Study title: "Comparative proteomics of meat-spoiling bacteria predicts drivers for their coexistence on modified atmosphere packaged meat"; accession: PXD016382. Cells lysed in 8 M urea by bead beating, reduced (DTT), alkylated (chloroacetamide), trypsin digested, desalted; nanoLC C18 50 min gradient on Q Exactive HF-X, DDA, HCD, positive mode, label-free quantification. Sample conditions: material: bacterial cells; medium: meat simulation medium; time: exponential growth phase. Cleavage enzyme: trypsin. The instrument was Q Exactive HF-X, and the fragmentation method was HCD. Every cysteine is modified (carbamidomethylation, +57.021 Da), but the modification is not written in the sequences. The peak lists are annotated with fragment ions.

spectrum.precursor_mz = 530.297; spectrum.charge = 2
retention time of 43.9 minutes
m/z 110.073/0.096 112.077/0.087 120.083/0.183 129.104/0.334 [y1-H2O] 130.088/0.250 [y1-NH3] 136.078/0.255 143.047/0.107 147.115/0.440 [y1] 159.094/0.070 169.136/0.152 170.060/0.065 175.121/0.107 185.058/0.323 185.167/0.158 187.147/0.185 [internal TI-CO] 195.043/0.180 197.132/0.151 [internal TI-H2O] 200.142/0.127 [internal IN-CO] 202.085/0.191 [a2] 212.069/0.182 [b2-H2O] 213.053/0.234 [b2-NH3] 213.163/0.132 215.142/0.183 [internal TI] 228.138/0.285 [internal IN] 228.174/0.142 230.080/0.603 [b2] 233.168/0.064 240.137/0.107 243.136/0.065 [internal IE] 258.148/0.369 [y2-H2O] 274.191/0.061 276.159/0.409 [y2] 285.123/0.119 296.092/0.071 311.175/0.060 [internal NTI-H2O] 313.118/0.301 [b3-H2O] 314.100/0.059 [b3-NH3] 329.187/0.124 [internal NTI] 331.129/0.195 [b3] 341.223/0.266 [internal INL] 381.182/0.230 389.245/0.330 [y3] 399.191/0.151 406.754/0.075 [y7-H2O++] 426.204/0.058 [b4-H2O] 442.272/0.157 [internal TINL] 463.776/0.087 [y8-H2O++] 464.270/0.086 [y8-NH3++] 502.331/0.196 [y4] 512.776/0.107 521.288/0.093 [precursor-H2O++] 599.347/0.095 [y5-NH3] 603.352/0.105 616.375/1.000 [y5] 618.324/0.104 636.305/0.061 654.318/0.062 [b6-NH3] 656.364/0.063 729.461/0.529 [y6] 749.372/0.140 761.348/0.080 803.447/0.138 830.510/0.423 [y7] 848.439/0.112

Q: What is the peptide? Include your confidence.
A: DNTINLIEK
Confidence: 99%

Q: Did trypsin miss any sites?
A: Missed cleavages: none.

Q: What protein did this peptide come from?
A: Glycosyltransferase family 2 protein (CKN69_00245, A0A2R7ZXP6, Carnobacterium divergens), residues 41 to 49.

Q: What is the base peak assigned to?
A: The peak at m/z 616.375 belongs to y5, i.e. the last 5 residues (NLIEK), charge 1+.

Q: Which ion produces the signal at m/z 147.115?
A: It is y1 at m/z 147.115: the last residue (K), charge 1+.